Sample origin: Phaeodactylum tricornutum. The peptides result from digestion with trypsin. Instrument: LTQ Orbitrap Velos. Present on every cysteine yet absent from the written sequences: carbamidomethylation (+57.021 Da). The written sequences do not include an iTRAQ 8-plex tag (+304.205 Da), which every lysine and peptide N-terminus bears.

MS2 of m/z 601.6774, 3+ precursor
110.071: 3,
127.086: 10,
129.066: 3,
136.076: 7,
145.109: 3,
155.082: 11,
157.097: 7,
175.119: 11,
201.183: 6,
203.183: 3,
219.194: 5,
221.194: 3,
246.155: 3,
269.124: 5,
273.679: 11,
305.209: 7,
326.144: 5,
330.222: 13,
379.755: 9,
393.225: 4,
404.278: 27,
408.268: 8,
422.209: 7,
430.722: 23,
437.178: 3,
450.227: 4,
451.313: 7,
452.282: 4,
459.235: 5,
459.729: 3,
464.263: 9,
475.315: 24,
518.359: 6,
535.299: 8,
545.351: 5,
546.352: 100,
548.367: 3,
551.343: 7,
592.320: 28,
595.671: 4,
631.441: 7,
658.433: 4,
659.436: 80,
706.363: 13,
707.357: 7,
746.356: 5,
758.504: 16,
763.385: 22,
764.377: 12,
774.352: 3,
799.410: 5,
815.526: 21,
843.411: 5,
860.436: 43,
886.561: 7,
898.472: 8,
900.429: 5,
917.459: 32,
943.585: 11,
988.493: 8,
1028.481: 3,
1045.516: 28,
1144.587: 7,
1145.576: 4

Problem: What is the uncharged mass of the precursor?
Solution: The neutral mass is 1802.010 Da, from (m/z − 1.00728) × 3.

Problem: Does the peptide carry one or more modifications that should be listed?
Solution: No modifications to list.

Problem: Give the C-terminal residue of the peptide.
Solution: Arginine (R).

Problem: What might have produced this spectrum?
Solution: {"VAAIVGAGPGNGAAFAR": "99%"}

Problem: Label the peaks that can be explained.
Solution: internal GP-CO at 127.086, internal GA at 129.066, internal GP at 155.082, internal VG at 157.097, y1 at 175.119, y2 at 246.155, internal PGN at 269.124, internal GPGN at 326.144, y3 at 393.225, b1 at 404.278, y9-NH3^2 at 422.209, y9^2 at 430.722, y10^2 at 459.235, y4 at 464.263, b2 at 475.315, a3 at 518.359, y5 at 535.299, b3 at 546.352, y6 at 592.320, precursor-H2O^3 at 595.671, a4 at 631.441, b4 at 659.436, y7 at 706.363, y8-NH3 at 746.356, b5 at 758.504, y8 at 763.385, b6 at 815.526, y9-NH3 at 843.411, y9 at 860.436, b7 at 886.561, y10-NH3 at 900.429, y10 at 917.459, b8 at 943.585, y11 at 988.493, y12-NH3 at 1028.481, y12 at 1045.516, y13 at 1144.587